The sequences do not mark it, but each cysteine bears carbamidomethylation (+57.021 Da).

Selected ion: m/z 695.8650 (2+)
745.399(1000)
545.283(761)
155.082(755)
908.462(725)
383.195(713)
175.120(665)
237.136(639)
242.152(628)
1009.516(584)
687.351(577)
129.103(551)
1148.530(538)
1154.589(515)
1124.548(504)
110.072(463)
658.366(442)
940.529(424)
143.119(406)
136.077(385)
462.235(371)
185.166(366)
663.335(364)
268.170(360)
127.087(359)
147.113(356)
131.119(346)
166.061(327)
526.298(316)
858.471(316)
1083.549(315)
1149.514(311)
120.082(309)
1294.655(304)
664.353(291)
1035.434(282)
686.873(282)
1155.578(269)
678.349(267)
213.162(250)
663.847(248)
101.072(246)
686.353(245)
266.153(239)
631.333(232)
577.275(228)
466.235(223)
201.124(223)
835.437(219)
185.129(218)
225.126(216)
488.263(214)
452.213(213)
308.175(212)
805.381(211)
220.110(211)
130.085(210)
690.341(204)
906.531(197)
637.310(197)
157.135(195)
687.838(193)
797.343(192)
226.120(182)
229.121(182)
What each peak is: imm. H = 110.072 | imm. F = 120.082 | imm. Y = 136.077 | y1 = 175.120 | b2 = 237.136 | b3 = 308.175 | parent-NH3++ = 687.351 | y7 = 835.437 | y9 = 1083.549 | y10 = 1154.589
Interpretation: VHATFYTPEGLR, 0.60
Neutral mass: 1389.715 Da

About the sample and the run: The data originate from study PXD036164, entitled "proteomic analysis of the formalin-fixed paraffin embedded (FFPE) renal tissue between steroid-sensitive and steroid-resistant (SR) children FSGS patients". The origin of the sample is Homo sapiens. FFPE sections deparaffinized (xylene, ethanol series), lysed/reduced/alkylated at 99°C, trypsin digested, C18 desalted; EASY-nLC 1200 C18 75 min gradient on Q Exactive HF-X, DDA, HCD. Experimental condition: material: kidney biopsy, formalin-fixed paraffin-embedded; clinical group: focal segmental glomerulosclerosis (children). The proteins were cleaved with trypsin. The peptide ions were fragmented by HCD.